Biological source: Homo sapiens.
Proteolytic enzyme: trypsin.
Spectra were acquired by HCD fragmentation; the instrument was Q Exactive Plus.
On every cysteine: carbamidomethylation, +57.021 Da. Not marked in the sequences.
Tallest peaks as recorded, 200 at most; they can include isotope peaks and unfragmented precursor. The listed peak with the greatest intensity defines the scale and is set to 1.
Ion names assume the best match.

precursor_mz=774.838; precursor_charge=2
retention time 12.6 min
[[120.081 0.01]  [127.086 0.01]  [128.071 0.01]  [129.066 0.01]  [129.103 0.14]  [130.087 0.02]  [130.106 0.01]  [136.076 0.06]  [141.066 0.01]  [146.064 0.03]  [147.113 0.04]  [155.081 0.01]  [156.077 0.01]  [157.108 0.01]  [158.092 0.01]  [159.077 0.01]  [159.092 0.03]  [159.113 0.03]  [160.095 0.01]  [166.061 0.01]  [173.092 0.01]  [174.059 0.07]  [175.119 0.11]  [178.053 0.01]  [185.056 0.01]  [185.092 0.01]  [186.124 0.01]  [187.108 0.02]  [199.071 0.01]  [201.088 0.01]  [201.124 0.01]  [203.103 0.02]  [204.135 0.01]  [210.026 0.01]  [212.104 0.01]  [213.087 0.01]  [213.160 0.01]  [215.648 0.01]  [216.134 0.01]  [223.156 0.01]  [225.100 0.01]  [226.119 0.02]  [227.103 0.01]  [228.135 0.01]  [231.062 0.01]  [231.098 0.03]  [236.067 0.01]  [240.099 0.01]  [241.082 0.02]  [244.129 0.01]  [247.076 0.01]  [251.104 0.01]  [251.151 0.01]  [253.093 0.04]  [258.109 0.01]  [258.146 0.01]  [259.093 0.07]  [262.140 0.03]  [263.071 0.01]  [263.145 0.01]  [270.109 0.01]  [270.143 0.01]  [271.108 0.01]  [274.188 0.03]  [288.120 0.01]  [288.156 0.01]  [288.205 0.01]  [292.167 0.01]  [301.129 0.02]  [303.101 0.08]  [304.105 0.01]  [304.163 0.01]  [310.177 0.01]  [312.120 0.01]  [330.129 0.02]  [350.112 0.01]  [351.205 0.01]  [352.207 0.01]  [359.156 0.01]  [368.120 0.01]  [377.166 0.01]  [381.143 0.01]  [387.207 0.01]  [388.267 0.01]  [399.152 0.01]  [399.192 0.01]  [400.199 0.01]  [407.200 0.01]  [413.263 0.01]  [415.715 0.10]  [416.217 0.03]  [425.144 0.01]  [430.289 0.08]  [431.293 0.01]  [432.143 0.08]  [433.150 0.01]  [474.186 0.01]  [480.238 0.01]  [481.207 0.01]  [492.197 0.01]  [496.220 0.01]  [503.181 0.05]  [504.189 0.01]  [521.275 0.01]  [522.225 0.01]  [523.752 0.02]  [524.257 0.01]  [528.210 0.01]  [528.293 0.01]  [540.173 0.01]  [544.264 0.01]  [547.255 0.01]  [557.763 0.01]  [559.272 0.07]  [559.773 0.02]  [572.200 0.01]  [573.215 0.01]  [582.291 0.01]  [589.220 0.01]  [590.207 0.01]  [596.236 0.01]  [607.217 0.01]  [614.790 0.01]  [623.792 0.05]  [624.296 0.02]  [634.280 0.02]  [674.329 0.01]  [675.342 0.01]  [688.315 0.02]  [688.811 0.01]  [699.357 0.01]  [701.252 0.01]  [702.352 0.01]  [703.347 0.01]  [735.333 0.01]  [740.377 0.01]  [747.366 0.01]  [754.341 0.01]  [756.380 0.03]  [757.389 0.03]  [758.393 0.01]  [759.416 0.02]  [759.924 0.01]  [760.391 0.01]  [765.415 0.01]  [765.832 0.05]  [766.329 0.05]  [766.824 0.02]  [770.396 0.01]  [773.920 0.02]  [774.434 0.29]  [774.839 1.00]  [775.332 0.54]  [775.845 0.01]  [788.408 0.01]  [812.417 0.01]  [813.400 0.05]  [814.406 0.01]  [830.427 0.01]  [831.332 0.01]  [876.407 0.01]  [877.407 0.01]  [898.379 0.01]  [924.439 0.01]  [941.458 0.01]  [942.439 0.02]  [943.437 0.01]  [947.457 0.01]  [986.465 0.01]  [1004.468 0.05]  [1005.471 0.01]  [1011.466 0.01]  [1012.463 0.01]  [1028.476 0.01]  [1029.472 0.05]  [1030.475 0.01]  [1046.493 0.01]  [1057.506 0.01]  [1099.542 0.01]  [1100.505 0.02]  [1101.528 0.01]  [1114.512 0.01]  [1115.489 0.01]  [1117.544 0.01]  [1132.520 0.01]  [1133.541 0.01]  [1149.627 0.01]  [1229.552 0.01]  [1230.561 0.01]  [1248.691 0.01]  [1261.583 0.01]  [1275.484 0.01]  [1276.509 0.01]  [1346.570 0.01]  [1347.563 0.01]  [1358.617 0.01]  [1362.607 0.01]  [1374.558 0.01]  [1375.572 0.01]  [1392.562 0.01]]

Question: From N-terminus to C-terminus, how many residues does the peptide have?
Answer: 14 residues long.

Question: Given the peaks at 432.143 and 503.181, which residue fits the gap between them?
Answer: The spacing of 71.038 matches alanine (A), whose residue mass is 71.037.

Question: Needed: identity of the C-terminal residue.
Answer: Arginine, written R.

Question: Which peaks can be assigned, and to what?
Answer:
141.07 int(AS-H2O)
146.06 a1+
157.11 y1-H2O+
158.09 y1-NH3+
159.08 int(AS)
173.09 int(EA-CO)
174.06 b1+
175.12 y1+
201.09 int(EA)
231.10 int(EE-CO)
241.08 int(EE-H2O)
259.09 int(EE)
270.11 int(EAS-H2O)
274.19 y2+
288.12 int(EAS)
303.10 b2+
304.11 b2+ M+1
312.12 int(EEA-H2O)
330.13 int(EEA)
387.21 y7++
407.20 y8-NH3++
413.26 y3-NH3+
415.72 y8++
416.22 y8++ M+1
430.29 y3+
431.29 y3+ M+1
432.14 b3+
433.15 b3+ M+1
480.24 y9++
503.18 b4+
504.19 b4+ M+1
523.75 y10++
524.26 y10++ M+1
528.29 y4-NH3+
559.27 y11++
559.77 y11++ M+1
572.20 b5-H2O+
590.21 b5+
614.79 y12-H2O++
623.79 y12++
624.30 y12++ M+1
688.32 y13++
699.36 y6-NH3+
701.25 b6-H2O+
756.38 y7-NH3+
765.83 precursor-H2O++
766.33 precursor-NH3++
766.82 precursor-NH3++ M+1
774.84 precursor++
812.42 y8-H2O+
813.40 y8-NH3+
814.41 y8-NH3+ M+1
830.43 y8+
941.46 y9-H2O+
942.44 y9-NH3+
943.44 y9-NH3+ M+1
1029.47 y10-NH3+
1030.48 y10-NH3+ M+1
1046.49 y10+
1100.51 y11-NH3+
1117.54 y11+
1229.55 y12-NH3+
1230.56 y12-NH3+ M+1
1275.48 b12+
1346.57 a13+
1347.56 a13+ M+1
1374.56 b13+
1375.57 b13+ M+1

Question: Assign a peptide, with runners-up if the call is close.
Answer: (ac)-MEEASEGGGNDRVR 0.99